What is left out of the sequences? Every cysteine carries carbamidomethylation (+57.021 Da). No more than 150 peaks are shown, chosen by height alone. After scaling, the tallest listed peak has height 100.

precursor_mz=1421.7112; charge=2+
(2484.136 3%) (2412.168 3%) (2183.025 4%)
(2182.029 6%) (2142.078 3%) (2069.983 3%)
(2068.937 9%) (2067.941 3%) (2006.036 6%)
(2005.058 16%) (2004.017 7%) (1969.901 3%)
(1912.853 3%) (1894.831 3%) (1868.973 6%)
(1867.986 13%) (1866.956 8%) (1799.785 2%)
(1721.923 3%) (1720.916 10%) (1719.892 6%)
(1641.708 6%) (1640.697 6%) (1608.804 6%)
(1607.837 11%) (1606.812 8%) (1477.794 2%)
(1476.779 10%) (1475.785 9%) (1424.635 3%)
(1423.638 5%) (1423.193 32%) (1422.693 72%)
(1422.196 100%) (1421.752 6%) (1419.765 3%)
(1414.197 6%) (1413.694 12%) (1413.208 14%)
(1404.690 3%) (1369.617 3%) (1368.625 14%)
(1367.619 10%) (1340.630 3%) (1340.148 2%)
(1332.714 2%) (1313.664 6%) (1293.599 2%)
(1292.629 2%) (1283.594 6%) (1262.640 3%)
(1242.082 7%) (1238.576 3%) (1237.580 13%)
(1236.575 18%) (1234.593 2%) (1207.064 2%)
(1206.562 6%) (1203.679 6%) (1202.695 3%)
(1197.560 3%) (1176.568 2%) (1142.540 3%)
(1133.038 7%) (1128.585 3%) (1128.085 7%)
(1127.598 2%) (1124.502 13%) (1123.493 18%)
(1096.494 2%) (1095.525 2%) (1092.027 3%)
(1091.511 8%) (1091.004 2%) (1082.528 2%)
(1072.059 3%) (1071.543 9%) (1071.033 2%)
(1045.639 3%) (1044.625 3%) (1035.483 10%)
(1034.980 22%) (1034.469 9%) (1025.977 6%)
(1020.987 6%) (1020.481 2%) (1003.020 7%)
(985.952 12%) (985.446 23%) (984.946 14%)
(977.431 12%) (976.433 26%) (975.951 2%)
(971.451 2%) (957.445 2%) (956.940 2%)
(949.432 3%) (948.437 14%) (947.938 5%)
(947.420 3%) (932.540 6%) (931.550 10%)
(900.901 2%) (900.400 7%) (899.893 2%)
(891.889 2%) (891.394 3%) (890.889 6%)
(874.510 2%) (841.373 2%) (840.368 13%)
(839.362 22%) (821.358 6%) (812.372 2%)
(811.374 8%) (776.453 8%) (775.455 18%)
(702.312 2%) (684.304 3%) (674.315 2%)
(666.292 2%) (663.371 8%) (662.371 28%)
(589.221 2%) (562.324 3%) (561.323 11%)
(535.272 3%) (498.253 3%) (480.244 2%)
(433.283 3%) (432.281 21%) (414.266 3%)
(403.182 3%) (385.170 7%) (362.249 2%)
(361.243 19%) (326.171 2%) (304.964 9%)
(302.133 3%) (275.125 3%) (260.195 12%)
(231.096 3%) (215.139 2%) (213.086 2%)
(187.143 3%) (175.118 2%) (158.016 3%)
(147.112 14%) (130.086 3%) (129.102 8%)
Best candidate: MSTGPDIHHFIMGSEGTLGVITEATIK (90%)
Mods: none | Mass error: +1.3 ppm | Cleavages seen: 18 of 26 | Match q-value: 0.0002 | Source protein: Alkyldihydroxyacetonephosphate synthase, peroxisomal (Agps, Q8C0I1) | Organism: Mus musculus
Assignments: 147.11 y1, 260.20 y2, 361.24 y3, 432.28 y4, 561.32 y5, 662.37 y6, 775.46 y7, 874.51 y8, 931.55 y9, 1044.63 y10, 1202.70 y12, 1475.79 y15, 1606.81 y16, 1719.89 y17, 1866.96 y18, 2004.02 y19, 1071.03 y20²⁺, 1127.60 y21²⁺, 589.22 b6, 702.31 b7, 839.36 b8, 976.43 b9, 1123.49 b10, 1236.58 b11, 1367.62 b12, 1640.70 b15, 899.89 b17²⁺, 984.95 b19²⁺, 2067.94 b20, 1034.47 b20²⁺, 1091.00 b21²⁺, 129.10 y1-H2O, 130.09 y1-NH3, 414.27 y4-H2O, 684.30 b7-H2O, 821.36 b8-H2O, 890.89 b17-H2O²⁺, 947.42 b18-H2O²⁺, 975.95 b19-H2O²⁺, 674.32 a7, 811.37 a8, 948.44 a9, 1413.21 p-NH3²⁺, 187.14 internal TL-CO, 213.09 internal PD, 215.14 internal TL, 231.10 internal TE, 275.13 internal HH, 302.13 internal TEA, 326.17 internal PDI, 403.18 internal TEAT, 535.27 internal IHHF, 362.25 y3 13C, 433.28 y4 13C, 562.32 y5 13C, 663.37 y6 13C, 776.45 y7 13C, 812.37 a8 13C, 840.37 b8 13C, 841.37 b8 13C2, 891.39 b17-H2O²⁺ 13C, 891.89 b17-H2O²⁺ 13C2, 949.43 a9 13C, 977.43 b9 13C, 985.45 b19²⁺ 13C, 985.95 b19²⁺ 13C2, 1124.50 b10 13C, 1237.58 b11 13C, 1238.58 b11 13C2, 1368.63 b12 13C, 1369.62 b12 13C2, 1476.78 y15 13C, 1477.79 y15 13C2, 1641.71 b15 13C

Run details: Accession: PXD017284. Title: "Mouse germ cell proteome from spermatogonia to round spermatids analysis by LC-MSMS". Sampled organism(s): Mus musculus. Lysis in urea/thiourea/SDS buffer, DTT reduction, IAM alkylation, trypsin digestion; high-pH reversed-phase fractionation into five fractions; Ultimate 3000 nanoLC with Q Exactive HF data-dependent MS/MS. Digest: trypsin. Instrument: Q Exactive HF; fragmentation: HCD.